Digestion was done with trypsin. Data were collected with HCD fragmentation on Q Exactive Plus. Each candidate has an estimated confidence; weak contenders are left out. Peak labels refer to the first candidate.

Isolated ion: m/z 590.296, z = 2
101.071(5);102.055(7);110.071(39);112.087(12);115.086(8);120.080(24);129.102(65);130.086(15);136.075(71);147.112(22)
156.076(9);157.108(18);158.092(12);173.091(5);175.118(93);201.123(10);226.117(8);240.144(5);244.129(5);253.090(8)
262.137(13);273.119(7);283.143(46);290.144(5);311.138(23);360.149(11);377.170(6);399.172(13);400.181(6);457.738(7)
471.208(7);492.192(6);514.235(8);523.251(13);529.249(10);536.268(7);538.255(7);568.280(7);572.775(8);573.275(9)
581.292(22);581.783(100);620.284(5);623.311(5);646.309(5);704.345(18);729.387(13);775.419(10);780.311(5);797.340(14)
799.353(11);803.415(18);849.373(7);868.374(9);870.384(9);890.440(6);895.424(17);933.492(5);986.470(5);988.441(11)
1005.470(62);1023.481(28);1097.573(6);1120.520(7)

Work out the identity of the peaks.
[(175.118, "y1 +R"), (290.144, "y2 +D"), (623.311, "y5 +FVS"), (895.424, "y9"), (1023.481, "y10 +Q"), (704.345, "b7"), (803.415, "b8 +V"), (890.440, "b9 +S"), (1005.470, "b10 +D"), (157.108, "y1-H2O"), (158.092, "y1-NH3"), (273.119, "y2-NH3"), (360.149, "y3-NH3"), (988.441, "b10-NH3"), (775.419, "a8"), (581.292, "p-H2O(2+)"), (581.783, "p-NH3(2+)"), (101.071, "imm(Q)"), (112.087, "imm(R-NH3)"), (120.080, "imm(F)")]

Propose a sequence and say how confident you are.
RQGGGTFVSDR
Reliability: 0.99

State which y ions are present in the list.
y1, y2, y5, y9 and y10.

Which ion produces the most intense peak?
Ion p-NH3(2+) is the peak at m/z 581.783: the whole peptide after loss of ammonia.

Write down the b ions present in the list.
b7, b8, b9 and b10.